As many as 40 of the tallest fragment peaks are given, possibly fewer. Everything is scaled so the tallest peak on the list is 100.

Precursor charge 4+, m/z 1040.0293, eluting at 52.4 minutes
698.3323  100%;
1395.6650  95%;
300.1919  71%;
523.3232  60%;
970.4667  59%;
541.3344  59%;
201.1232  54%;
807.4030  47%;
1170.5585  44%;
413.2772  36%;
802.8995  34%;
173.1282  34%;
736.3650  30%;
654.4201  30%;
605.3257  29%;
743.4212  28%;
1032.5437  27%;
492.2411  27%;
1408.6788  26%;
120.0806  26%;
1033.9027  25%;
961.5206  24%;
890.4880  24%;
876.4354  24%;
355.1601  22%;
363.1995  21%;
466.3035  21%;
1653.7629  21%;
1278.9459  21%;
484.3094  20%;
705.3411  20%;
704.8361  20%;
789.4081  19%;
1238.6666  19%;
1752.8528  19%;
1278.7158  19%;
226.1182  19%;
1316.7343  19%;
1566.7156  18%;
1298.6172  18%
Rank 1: SIVLAGIPVAEMAGGSHPLFNPVFVSGNPQEAYAMLESTR
Assignment confidence: strong, 90%
Modifications: none; Formula: C186H290N48O56S2; Mass error: +2.9 ppm; Share of listed intensity explained: 72%; Backbone bonds with an ion: 17 of 39; Protein: FtsX-like permease family protein (Amuc_0334, B2UMW7); Location: 602-641; Taxon: Akkermansia muciniphila; Observed mass: 4156.088 Da; Order taken from the database: S1-I2, P8-V25, G27-N28, E31-A32, S38-R40
Fragment matches: y3 (363.1995), y4 (492.2411), y5 (605.3257), y6 (736.3650), y7 (807.4030), y8 (970.4667), y10 (1170.5585), y11 (1298.6172), y12 (1395.6650), y12++ (698.3323), y14 (1566.7156), y15 (1653.7629), b2 (201.1232), b3 (300.1919), b4 (413.2772), b5 (484.3094), b6 (541.3344), b7 (654.4201), b5-H2O (466.3035), b6-H2O (523.3232), a2 (173.1282), PQ internal (226.1182), PQE internal (355.1601), F immonium (120.0806)

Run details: Origin (species): Akkermansia muciniphila ATCC BAA-835. Sample details: strain: MucT (ATCC BAA-835); material: cells; medium: basal medium; treatment: vehicle control; time: 21 h. The protease used was trypsin. MS instrument: Orbitrap Exploris 480 | fragmentation: HCD.